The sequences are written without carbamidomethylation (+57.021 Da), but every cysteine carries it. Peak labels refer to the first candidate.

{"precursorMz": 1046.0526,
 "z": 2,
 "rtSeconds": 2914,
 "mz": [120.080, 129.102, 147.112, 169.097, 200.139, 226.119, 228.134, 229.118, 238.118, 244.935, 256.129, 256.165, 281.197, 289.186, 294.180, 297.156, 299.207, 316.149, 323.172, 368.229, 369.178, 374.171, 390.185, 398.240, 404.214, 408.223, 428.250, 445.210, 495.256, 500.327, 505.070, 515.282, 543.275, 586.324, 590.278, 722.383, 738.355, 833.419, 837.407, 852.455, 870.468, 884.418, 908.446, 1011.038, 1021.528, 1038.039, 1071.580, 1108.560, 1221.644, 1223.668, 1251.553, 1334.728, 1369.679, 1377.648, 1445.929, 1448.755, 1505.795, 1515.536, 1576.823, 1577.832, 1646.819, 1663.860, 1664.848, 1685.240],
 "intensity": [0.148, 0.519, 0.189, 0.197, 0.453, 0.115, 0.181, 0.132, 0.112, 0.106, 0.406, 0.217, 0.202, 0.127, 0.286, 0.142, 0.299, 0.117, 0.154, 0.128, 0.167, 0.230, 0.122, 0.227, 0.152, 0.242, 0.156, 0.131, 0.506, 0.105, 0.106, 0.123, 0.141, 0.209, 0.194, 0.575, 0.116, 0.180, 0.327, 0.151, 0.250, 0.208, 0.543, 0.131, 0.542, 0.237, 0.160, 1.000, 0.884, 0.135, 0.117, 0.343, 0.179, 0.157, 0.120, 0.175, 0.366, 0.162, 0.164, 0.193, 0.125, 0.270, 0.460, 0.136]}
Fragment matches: {"147.112": "y1", "294.180": "y2", "408.223": "y3", "495.256": "y4", "722.383": "y6", "837.407": "y7", "908.446": "y8", "1021.528": "y9", "1108.560": "y10", "1221.644": "y11", "1334.728": "y12", "1505.795": "y14", "1576.823": "y15", "1663.860": "y16", "200.139": "b2", "299.207": "b3", "428.250": "b4", "515.282": "b5", "586.324": "b6", "870.468": "b9", "129.102": "y1-H2O", "1646.819": "y16-NH3", "281.197": "b3-H2O", "852.455": "b9-H2O", "228.134": "internal NL", "229.118": "internal VE", "316.149": "internal VES", "398.240": "internal GNLL", "120.080": "imm. F", "1577.832": "y15 isotope"}
Ranking:
  AKVESAGNLLSIADNLSNFK [about even]
  AKVESAGNLLSLADNLSNFK [about even]
Precursor neutral mass: 2090.091 Da
Likely interfering peptide: GLPASPGAASGQIVFFADDAAK/2 at m/z 1045.53, with y3 289.186, y4 404.214, y6 590.278, y8 884.418

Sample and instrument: The origin of the sample is Prevotella intermedia ATCC 25611 = DSM 20706. Prevotella intermedia was fractionated into membrane, soluble, detergent-extracted inner membrane and outer membrane vesicle samples to characterise its O-glycoproteome. Some membrane and vesicle samples were partially deglycosylated with trifluoromethanesulfonic acid. Proteins were separated by SDS-PAGE into 12 gel segments, digested and analysed by LC-MS/MS. Sample details: strain: ATCC 25611. Enzyme: trypsin. Which instrument? Orbitrap Fusion Lumos.